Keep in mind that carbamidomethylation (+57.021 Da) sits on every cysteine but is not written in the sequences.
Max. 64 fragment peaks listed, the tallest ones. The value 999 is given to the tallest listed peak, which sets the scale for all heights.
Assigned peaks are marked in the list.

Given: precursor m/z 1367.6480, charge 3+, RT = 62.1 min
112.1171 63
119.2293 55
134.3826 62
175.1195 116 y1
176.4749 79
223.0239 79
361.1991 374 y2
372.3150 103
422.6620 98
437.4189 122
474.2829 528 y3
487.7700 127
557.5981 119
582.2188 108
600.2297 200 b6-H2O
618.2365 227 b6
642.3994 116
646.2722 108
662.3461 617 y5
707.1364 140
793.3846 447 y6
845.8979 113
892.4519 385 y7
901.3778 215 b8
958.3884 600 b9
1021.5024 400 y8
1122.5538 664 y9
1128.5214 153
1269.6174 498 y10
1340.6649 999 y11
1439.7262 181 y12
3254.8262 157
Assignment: EATSNDPWGPPSSLMSEIADLTFNTVAFTEVMGMLWR (prob. 90%)
Calculated monoisotopic mass: 4099.9006 Da | Precursor error: +5.3 ppm | Organism: Homo sapiens | Neutral mass: 4099.922 Da

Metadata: The sample was prepared from Homo sapiens. Proteins were cut into peptides with trypsin. The fragmentation method was HCD.